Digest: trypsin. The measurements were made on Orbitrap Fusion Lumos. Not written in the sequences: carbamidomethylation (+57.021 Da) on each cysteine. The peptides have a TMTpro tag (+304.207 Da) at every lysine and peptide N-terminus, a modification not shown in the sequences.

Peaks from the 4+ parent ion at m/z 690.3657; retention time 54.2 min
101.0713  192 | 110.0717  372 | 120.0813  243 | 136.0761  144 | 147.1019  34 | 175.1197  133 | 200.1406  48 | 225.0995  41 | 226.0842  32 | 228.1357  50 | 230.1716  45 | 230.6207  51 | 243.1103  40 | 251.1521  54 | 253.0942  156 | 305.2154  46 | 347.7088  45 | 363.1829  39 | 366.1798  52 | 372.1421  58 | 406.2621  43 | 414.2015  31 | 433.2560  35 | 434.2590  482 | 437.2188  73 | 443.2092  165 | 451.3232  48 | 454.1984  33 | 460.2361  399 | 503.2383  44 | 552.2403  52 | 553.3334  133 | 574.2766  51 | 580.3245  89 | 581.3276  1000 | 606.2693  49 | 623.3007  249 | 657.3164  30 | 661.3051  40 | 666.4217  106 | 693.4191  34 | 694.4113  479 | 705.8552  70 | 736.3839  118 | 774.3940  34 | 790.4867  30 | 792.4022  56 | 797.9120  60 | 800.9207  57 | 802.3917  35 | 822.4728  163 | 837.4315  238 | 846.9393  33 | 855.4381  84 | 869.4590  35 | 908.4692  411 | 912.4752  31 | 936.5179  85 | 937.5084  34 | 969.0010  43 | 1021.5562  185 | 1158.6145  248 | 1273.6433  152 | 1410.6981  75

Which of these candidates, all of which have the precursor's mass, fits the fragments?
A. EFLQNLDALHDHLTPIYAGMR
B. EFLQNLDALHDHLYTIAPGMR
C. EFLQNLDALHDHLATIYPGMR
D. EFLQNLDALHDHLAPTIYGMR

EFLQNLDALHDHLATIYPGMR, listed as C. b and y ions matched in the spectrum: 18 for A, 20 for B, 22 for C and 19 for D.

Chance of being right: 0.99
Annotation:
Q immonium	101.0713
H immonium	110.0717
F immonium	120.0813
Y immonium	136.0761
y1	175.1197
NL-CO internal	200.1406
HD-CO internal	225.0995
NL internal	228.1357
y4²⁺	230.6207
QN internal	243.1103
LH internal	251.1521
HD internal	253.0942
tag ion	305.2154
y3	363.1829
LHD internal	366.1798
a1	406.2621
NLDA internal	414.2015
b1	434.2590
DALH internal	437.2188
y4-NH3	443.2092
y4	460.2361
LHDH internal	503.2383
a2	553.3334
b2	581.3276
y5-NH3	606.2693
y5	623.3007
a3	666.4217
b3	694.4113
y12²⁺	705.8552
y6	736.3839
b11-NH3²⁺	792.4022
y14²⁺	797.9120
b11²⁺	800.9207
b4	822.4728
y7	837.4315
b12²⁺	869.4590
y8	908.4692
b5	936.5179
y17²⁺	969.0010
y9	1021.5562
y10	1158.6145
y11	1273.6433
y12	1410.6981